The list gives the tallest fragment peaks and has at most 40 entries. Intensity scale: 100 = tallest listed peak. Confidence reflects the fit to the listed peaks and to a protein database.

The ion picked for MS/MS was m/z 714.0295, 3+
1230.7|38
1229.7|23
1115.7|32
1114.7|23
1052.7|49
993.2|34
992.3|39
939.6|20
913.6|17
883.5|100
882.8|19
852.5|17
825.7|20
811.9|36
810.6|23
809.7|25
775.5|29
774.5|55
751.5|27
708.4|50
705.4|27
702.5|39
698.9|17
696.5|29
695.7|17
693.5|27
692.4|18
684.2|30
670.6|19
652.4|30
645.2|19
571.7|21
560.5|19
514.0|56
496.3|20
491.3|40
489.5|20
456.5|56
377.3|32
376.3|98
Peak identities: 376.3 is y1 | 377.3 is y1 iso1 | 456.5 is y6 2+ | 491.3 is y2 | 514.0 is y7 2+ | 571.7 is y8 2+ | 645.2 is y9 2+ | 652.4 is b4 | 684.2 is b10 2+ | 695.7 is y10 2+ | 708.4 is prec-H2O 3+ | 751.5 is b5 | 774.5 is y5 | 775.5 is y5 iso1 | 825.7 is b13 2+ | 852.5 is b6 | 882.8 is b14 2+ | 1114.7 is b8 | 1229.7 is b9
Top hit: (+229.16)-GFAFVTFDDHD(-18.01)SVDK(+229.16)
Certainty: 60%
Also possible: (+229.16)-GFAFVTFDDHDS(-18.01)VDK(+229.16) (30%)

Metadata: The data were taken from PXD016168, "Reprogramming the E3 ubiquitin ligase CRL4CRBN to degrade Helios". The sample under study is from Homo sapiens. Sample details: run type: fraction series; strain: Jurkat; material: cells; health: T-cell acute lymphoblastic leukemia cell line; time: 4 hours; tmt channels: vehicle (DMSO) x3, ALV1 1 µM, ALV2 1 µM; fraction: 12. Proteins were proteolysed with trypsin. Instrument used: Orbitrap Fusion Lumos. Fragmentation used: CID. Fragment tolerance: 0.5 m/z.